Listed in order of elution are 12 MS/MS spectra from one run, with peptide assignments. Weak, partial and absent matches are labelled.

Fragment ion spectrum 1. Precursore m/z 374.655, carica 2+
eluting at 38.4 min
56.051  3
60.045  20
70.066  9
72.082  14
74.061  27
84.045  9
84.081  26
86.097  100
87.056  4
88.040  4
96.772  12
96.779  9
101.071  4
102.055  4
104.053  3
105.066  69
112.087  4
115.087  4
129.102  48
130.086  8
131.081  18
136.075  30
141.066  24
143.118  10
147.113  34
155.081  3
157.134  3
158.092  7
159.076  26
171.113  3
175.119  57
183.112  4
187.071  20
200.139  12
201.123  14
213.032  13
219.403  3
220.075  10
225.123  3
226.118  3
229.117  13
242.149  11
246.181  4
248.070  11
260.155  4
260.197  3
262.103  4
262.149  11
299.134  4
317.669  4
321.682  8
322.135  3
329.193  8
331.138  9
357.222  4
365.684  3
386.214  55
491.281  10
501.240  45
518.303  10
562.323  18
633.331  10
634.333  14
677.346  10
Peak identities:
60.05: a1
70.07: imm P
88.04: imm D
112.09: imm R-17
158.09: y1-17
175.12: y1
220.08: a2
248.07: b2
322.14: y6-18(2+)
329.19: y3
331.14: y6(2+)
386.21: y4
501.24: y5
Putative peptide: SC[Carbamidomethyl]DGPGR
Conf.: 98%
Modifications: carbamidomethylation on C2
Elemental formula: C27H45N11O12S
Calculated monoisotopic mass: 747.2970 Da
Intensity explained: 25%
Backbone bonds with an ion: 5 of 6
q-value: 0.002
Specificity: one end was not made by the enzyme
Residues whose order the peaks leave open: P5-G6

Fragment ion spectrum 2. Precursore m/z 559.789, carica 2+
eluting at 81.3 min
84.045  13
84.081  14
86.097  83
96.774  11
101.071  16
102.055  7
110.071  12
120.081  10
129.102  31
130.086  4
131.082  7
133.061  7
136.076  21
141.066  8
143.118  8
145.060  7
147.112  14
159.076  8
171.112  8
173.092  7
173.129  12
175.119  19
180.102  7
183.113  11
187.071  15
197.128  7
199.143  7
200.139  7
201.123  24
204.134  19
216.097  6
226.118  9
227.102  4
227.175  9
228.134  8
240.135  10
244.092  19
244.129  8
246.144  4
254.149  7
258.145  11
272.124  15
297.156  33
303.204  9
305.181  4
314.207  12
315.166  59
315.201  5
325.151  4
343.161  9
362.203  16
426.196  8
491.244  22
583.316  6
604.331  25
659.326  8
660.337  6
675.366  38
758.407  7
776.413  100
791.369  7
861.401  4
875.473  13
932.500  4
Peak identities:
84.05: imm E-18
84.08: imm K-17
86.10: imm L/I
102.06: imm E
129.10: y1-18
130.09: y1-17
147.11: y1
159.08: a2
173.09: TA internal
173.13: VT-28 internal
183.11: VT-18 internal
187.07: b2
201.12: VT internal
204.13: y2
216.10: a3
240.14: GVT-18 internal
244.09: b3
258.15: GVT internal
272.12: N[Deamidated]GV internal
305.18: y3
315.17: a4
325.15: b4-18
343.16: b4
362.20: y4
426.20: b5-18
491.24: y5
604.33: y6
675.37: y7
758.41: y8-18
776.41: y8
875.47: y9
932.50: y10
Putative peptide: AN[Deamidated]GVTALEGTGK
Conf.: 98%
Modifications: deamidation on N2
Elemental formula: C46H79N13O19
Calculated monoisotopic mass: 1117.5615 Da
Intensity explained: 68%
Backbone bonds with an ion: 10 of 11
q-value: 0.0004
Residues whose order the peaks leave open: A1-N2

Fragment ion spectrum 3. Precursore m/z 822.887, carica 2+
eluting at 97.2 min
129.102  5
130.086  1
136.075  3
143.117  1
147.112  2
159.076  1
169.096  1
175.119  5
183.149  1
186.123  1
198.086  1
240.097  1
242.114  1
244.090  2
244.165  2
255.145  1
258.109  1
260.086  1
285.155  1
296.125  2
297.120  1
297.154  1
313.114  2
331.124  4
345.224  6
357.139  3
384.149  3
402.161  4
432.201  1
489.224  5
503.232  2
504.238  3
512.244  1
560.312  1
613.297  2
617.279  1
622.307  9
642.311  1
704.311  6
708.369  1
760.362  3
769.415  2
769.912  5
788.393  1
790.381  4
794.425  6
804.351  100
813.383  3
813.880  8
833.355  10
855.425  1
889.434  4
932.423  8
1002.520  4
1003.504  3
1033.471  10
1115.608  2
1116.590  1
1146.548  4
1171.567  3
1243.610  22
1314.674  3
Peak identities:
159.08: b2
175.12: y1
198.09: b3-18
244.09: GDA internal
260.09: SGD internal
313.11: b4-18
331.12: b4
384.15: b5-18
402.16: b5
432.20: y3
489.22: y4
613.30: y11-18(2+)
617.28: y5
622.31: y11(2+)
704.31: y6
813.88: parent-18(2+)
833.36: y7
932.42: y8
1033.47: y9
1146.55: y10
1243.61: y11
Putative peptide: ASGDAPLTVESQGPC[Carbamidomethyl]R
Conf.: 99%
Modifications: carbamidomethylation on C15
Elemental formula: C66H109N21O26S
Calculated monoisotopic mass: 1643.7573 Da
Intensity explained: 36%
Backbone bonds with an ion: 12 of 15
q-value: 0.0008
Specificity: one end was not made by the enzyme
Residues whose order the peaks leave open: A1-S2, G3-D4, P14-C15

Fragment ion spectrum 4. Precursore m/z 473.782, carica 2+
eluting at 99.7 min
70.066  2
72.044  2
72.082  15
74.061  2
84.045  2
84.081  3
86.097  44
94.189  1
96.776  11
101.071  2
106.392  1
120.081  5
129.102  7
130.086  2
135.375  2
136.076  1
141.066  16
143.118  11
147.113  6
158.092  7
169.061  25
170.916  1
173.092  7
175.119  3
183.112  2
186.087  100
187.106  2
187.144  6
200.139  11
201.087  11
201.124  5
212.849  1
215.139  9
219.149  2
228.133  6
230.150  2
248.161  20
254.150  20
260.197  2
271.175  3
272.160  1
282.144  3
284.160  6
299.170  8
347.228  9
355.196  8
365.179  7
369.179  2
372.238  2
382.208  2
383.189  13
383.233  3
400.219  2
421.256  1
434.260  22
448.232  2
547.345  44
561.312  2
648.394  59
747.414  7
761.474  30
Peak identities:
72.08: imm V
74.06: imm T
84.08: imm K-17
86.10: imm L/I
129.10: y1-18
130.09: y1-17
147.11: y1
158.09: a2
169.06: b2-17
183.11: LS-18 internal
186.09: b2
187.11: SV internal
187.14: IT-28 internal
200.14: NI-28 internal
201.12: LS internal
215.14: IT internal
228.13: NI internal
230.15: y2-18
248.16: y2
271.18: a3
282.14: b3-17
299.17: b3
347.23: y3
372.24: y7-18(2+)
382.21: b4-18
383.19: b4-17
400.22: b4
434.26: y4
547.35: y5
648.39: y6
761.47: y7
Putative peptide: ANITLSVTK
Conf.: 99%
Modifications: none
Elemental formula: C41H75N11O14
Calculated monoisotopic mass: 945.5495 Da
Intensity explained: 76%
Backbone bonds with an ion: 7 of 8
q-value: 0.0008
Specificity: one end was not made by the enzyme
Residues whose order the peaks leave open: A1-N2

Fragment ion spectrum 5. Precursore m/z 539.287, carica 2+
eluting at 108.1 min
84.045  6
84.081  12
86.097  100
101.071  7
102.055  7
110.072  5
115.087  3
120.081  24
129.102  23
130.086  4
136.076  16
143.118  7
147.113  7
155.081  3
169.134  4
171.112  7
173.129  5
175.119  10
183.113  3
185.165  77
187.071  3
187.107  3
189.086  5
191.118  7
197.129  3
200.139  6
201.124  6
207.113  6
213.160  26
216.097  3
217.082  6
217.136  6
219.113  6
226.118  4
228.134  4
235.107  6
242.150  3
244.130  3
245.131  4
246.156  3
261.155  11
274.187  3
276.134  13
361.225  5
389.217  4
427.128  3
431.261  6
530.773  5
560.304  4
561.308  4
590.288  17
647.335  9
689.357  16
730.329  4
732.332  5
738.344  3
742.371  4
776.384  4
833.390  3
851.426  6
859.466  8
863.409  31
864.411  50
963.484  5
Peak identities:
84.05: imm E-18
86.10: imm L/I
102.06: imm E
120.08: imm F
175.12: y1
191.12: a2
216.10: GAS internal
219.11: b2
228.13: VGA internal
242.15: AGL internal
246.16: y2
276.13: b3
361.23: a4
389.22: b4
530.77: parent-17(2+)
590.29: y6
689.36: y7
859.47: y9
Putative peptide: FAGLVGASEAR
Conf.: 75%
Other candidates: anything else 25%

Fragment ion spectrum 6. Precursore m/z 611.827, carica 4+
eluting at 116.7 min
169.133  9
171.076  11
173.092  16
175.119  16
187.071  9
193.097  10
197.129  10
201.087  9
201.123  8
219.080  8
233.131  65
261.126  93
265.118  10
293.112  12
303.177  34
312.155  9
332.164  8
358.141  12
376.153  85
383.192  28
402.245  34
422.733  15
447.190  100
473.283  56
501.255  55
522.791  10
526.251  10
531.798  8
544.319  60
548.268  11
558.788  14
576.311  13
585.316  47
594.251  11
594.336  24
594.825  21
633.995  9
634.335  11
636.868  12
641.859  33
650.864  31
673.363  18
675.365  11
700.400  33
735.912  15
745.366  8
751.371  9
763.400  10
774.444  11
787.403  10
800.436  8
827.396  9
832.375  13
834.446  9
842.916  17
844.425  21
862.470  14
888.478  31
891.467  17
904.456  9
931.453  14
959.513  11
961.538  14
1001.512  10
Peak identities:
175.12: y1
303.18: y3
402.25: y4
473.28: y5
544.32: y6
673.36: y7
763.40: y22(3+)
787.40: y8
827.40: y9-17
844.43: y9
Putative peptide: RVTINK[Carboxymethyl]DTTTIVAEGNEAAVGAR
Conf.: 35%
Other candidates: anything else 65%

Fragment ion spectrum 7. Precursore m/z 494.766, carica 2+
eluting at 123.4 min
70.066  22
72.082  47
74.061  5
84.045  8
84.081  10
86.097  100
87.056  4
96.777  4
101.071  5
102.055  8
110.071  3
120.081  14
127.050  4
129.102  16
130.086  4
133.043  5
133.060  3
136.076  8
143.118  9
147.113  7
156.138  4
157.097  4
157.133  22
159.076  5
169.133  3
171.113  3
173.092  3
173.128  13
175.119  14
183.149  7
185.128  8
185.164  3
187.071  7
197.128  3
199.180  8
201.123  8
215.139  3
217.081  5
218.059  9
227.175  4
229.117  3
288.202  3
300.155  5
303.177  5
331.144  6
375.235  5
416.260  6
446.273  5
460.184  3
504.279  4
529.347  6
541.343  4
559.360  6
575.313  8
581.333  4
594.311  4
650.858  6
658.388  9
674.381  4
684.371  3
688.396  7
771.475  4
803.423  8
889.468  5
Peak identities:
84.05: imm E-18
86.10: imm L/I
102.06: imm E
133.04: a1
175.12: y1
218.06: b2
300.16: GLE internal
303.18: y3
331.14: b3
416.26: y4
460.18: b4
529.35: y5
658.39: y6
771.48: y7
Putative peptide: C[Carbamidomethyl]GLEIIGAR
Conf.: 85%
Other candidates: anything else 15%
Modifications: carbamidomethylation on C1
Elemental formula: C41H73N13O13S
Calculated monoisotopic mass: 987.5172 Da
Intensity explained: 35%
Backbone bonds with an ion: 6 of 8
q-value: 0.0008
Specificity: one end was not made by the enzyme
Residues whose order the peaks leave open: C1-G2, G7-A8

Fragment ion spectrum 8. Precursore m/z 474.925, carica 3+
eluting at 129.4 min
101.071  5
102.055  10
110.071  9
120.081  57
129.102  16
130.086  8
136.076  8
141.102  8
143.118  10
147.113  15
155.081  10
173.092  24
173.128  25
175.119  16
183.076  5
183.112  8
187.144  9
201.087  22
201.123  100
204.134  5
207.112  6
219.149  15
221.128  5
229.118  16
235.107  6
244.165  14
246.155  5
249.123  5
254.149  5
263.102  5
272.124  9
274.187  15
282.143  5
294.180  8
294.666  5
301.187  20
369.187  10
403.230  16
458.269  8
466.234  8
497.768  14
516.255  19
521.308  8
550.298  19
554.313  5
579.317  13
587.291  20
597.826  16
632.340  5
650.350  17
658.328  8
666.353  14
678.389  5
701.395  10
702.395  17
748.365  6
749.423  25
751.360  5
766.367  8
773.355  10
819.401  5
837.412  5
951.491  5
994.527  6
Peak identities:
102.06: imm E
110.07: imm H
129.10: y1-18
130.09: y1-17
147.11: y1
201.12: a2
229.12: b2
244.17: y2
497.77: y8(2+)
554.31: y9(2+)
597.83: y10(2+)
666.35: y5
951.49: b8
994.53: y8
Putative peptide: DLSLTNIH[Carbamidomethyl]EVPK
Conf.: 55%
Other candidates: DLSLTNIHE[Carbamidomethyl]VPK 15%; anything else 30%
These differ only in where the modification sits.

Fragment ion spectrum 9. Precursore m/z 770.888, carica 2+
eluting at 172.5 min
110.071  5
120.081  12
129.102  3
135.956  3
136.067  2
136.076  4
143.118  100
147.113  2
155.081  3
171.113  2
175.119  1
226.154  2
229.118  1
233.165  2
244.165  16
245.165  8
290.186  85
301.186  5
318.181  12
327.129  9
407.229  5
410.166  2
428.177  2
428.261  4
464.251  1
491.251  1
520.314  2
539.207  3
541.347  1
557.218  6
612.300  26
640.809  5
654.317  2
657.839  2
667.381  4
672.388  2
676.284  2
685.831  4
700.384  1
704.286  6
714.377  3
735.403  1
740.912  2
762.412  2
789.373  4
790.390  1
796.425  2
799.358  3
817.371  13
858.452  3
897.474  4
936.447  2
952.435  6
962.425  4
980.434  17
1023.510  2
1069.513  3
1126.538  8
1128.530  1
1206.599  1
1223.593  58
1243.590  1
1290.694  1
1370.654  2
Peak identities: none made
Putative peptide: no reliable match

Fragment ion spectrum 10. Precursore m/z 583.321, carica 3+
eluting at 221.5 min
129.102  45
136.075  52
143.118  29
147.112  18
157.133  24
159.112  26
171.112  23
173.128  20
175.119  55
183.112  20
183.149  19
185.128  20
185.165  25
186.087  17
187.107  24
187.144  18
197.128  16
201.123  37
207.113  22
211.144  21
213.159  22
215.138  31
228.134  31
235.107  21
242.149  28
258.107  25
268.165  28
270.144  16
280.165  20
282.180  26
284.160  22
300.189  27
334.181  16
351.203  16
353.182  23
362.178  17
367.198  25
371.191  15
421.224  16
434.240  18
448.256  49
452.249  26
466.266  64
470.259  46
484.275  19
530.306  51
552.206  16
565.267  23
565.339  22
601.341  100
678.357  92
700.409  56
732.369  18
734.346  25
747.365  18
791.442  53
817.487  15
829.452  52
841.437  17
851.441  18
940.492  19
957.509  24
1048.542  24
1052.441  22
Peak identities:
143.12: a2
171.11: b2
175.12: y1
242.15: AVA internal
258.11: AAD internal
353.18: IQE-18 internal
371.19: IQE internal
470.26: y9-18(2+)
484.28: LIQE internal
530.31: y5
565.27: b6
601.34: y6
678.36: b7
700.41: y7
791.44: b8
829.45: y8
940.49: y9-17
957.51: y9
1048.54: b10
Putative peptide: GLHAADLIQEVANAVAR
Conf.: 99%
Modifications: none
Elemental formula: C75H126N24O24
Calculated monoisotopic mass: 1746.9377 Da
Intensity explained: 41%
Backbone bonds with an ion: 9 of 16
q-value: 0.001
Specificity: one end was not made by the enzyme
Residues whose order the peaks leave open: G1-L2, H3-D6, N13-A16

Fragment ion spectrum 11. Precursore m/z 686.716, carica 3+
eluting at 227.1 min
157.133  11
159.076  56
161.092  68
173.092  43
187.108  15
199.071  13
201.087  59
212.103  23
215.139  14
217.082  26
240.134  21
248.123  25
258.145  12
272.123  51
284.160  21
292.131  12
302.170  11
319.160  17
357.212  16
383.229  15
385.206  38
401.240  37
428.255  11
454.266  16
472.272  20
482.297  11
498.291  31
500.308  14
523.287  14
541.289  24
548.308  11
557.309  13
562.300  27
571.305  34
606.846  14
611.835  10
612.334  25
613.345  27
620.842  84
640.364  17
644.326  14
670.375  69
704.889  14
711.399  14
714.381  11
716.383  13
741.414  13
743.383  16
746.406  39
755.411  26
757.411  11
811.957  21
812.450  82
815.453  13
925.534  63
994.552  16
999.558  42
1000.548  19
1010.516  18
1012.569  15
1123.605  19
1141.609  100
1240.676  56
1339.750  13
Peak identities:
159.08: AS internal
161.09: y2
173.09: a2
187.11: VS internal
199.07: SE-18 internal
201.09: b2
215.14: TL internal
217.08: SE internal
240.13: VAS-18 internal
248.12: y3
258.15: VAS internal
272.12: b3
284.16: STL-18 internal
302.17: STL internal
319.16: y4
357.21: a4
385.21: b4
401.24: VSTL internal
454.27: b9-18(2+)
498.29: b5
562.30: b11-18(2+)
571.31: b11(2+)
611.84: b12-18(2+)
612.33: b12-17(2+)
620.84: b12(2+)
670.38: b13(2+)
704.89: b14-18(2+)
741.41: b7
755.41: b15-18(2+)
811.96: b16-18(2+)
812.45: b8
925.53: b9
994.55: b10-18
1012.57: b10
1123.61: b11-18
1141.61: b11
1240.68: b12
1339.75: b13
Putative peptide: AEAILKDAISEVVSTLVASAA
Conf.: 99%
Modifications: none
Elemental formula: C90H156N22O32
Calculated monoisotopic mass: 2057.1256 Da
Intensity explained: 74%
Backbone bonds with an ion: 14 of 20
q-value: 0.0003
Specificity: one end was not made by the enzyme
Residues whose order the peaks leave open: A1-E2, K6-D7, S14-V17

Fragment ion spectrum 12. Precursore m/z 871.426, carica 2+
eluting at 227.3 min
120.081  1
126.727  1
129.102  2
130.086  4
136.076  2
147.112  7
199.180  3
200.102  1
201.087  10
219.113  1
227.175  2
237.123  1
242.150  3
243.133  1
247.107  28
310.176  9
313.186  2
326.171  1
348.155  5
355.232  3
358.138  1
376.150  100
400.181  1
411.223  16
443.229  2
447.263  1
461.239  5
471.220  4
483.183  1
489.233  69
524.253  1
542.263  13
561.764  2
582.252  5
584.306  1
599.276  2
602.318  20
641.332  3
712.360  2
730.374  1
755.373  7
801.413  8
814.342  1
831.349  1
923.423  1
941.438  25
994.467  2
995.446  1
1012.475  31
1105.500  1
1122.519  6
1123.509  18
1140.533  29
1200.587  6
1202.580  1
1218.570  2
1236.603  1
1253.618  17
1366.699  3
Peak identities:
120.08: imm F
129.10: y1-18
130.09: y1-17
136.08: imm Y
147.11: y1
199.18: LI-28 internal
200.10: QA internal
201.09: AE internal
219.11: a2
227.18: LI internal
242.15: IQ internal
243.13: EL internal
247.11: b2
310.18: y2
313.19: IQA internal
348.16: a3
355.23: LIQ internal
358.14: b3-18
376.15: b3
400.18: ADNV internal
411.22: y3
461.24: a4
471.22: y8(2+)
489.23: b4
524.25: y4-18
542.26: y4
561.76: y10-18(2+)
584.31: b5-18
602.32: b5
641.33: y5
712.36: b6-18
730.37: b6
755.37: y6
801.41: b7
923.42: y8-18
941.44: y8
994.47: y9-18
995.45: y9-17
1012.48: y9
1122.52: y10-18
1123.51: y10-17
1140.53: y10
1200.59: b11
1253.62: y11
1366.70: y12
Putative peptide: [Formyl]-FAELIQAADNVMTYK
Conf.: 85%
Other candidates: anything else 15%
Modifications: formylation on the N-terminus
Elemental formula: C78H120N18O25S
Calculated monoisotopic mass: 1740.8393 Da
Intensity explained: 96%
Backbone bonds with an ion: 12 of 14
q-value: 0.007
Residues whose order the peaks leave open: F1-A2, A8-D9

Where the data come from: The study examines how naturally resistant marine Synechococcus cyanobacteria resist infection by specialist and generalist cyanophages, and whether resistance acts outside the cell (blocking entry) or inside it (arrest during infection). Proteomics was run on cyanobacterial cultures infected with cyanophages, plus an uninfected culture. The sample: organism: Synechococcus; treatment: cyanophage infection. Peptides were generated by digestion with trypsin. Recorded with HCD fragmentation (instrument: Q Exactive).